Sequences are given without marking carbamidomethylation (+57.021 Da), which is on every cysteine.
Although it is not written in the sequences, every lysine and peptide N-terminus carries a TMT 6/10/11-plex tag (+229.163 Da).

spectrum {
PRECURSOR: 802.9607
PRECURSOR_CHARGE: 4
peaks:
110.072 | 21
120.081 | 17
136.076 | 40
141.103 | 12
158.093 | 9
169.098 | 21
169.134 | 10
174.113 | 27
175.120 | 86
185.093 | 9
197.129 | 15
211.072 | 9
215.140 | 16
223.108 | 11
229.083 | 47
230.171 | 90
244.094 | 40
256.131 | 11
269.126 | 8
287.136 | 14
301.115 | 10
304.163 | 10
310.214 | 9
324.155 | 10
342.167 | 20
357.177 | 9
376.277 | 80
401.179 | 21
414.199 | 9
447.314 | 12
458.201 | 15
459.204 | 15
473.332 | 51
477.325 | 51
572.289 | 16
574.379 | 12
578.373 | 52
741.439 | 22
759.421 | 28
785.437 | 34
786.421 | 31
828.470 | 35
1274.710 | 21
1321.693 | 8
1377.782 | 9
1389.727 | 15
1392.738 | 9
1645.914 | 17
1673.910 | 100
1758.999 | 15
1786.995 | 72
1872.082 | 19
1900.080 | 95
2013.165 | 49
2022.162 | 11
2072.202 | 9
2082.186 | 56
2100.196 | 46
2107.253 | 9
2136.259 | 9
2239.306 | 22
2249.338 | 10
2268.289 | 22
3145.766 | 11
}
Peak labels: 136.076 imm(Y) | 141.103 int. PA-CO | 169.098 int. PA | 185.093 int. SP | 230.171 tag ion | 256.131 int. SPA | 301.115 int. NGE | 376.277 y1 | 401.179 int. RDE | 414.199 int. NGEI | 477.325 y2 | 578.373 y3 | 741.439 y4 | 828.470 y5 | 1645.914 a10 | 1673.910 b10 | 1758.999 a11 | 1786.995 b11 | 1872.082 a12 | 1900.080 b12 | 2013.165 b13 | 2072.202 a14 | 2082.186 b14-H2O | 2100.196 b14 | 2268.289 b16
Peptide: IRDELCKNGEILLSPALSYTTK
How sure: near certain
Modified residues: only the fixed ones
Calculated monoisotopic mass: 3207.8146 Da
Mass error: -0.3 ppm
Intensity explained: 57%
Cleavages seen: 11 of 21
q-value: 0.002
Protein match: Protein polybromo-1 (PBRM1, Q86U86)
Residues: 875-896
Species: Homo sapiens
Order not fixed by the main ion series: I1-E10, P15-A16

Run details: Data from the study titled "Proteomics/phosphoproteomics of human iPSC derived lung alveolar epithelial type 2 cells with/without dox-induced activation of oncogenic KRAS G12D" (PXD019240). The sample was taken from Homo sapiens. Recorded for this sample: strain: iPSC line with NKX2-1 GFP and SFTPC tdTomato reporters; material: iPSC-derived alveolar epithelial type 2 cells; genotype: doxycycline-inducible KRAS G12D in AAVS1; extract: whole proteome; tmt mix: doxycycline vs vehicle. Cleaved with trypsin. The experiment used Q Exactive HF-X as its mass spectrometer. Charge deconvolution was applied to those fragments whose charge was readable.